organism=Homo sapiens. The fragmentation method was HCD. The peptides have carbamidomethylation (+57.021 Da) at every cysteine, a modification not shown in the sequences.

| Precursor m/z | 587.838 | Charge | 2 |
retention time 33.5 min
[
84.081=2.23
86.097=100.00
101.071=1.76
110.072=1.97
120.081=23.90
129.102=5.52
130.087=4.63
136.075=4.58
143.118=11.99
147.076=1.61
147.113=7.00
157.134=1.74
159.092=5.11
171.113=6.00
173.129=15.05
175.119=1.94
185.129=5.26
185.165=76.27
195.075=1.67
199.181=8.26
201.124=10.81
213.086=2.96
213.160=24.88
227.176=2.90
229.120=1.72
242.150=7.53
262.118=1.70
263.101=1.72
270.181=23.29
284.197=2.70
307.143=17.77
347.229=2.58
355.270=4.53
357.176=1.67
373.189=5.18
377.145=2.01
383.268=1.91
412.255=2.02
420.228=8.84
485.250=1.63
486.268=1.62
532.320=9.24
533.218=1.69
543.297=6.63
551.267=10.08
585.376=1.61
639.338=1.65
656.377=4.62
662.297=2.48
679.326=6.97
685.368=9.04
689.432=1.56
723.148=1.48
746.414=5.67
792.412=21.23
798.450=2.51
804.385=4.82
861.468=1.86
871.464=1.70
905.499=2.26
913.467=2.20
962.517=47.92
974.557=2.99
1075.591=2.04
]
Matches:
  VIGILQMICK | 0.99
Mods: only the fixed ones | Chemical formula: C52H95N13O13S2 | Protein match: DNA-directed RNA polymerase III subunit RPC1 (POLR3A, O14802) | Residues: 101-110 | Taxon: Homo sapiens
Identified fragments: imm. K-NH3 at 84.081, imm. L/I at 86.097, imm. Q at 101.071, y1-H2O at 129.102, y1-NH3 at 130.087, internal IG-CO at 143.118, y1 at 147.113, internal IG at 171.113, a2 at 185.165, internal IL-CO at 199.181, b2 at 213.160, internal IL at 227.176, internal LQ at 242.150, b3 at 270.181, internal IGI at 284.197, y2 at 307.143, a4 at 355.270, internal LQM at 373.189, b4 at 383.268, internal GILQ at 412.255, y3 at 420.228, internal QMIC at 533.218, y4 at 551.267, y5-NH3 at 662.297, y5 at 679.326, y6 at 792.412, y7 at 905.499, y8 at 962.517, y9 at 1075.591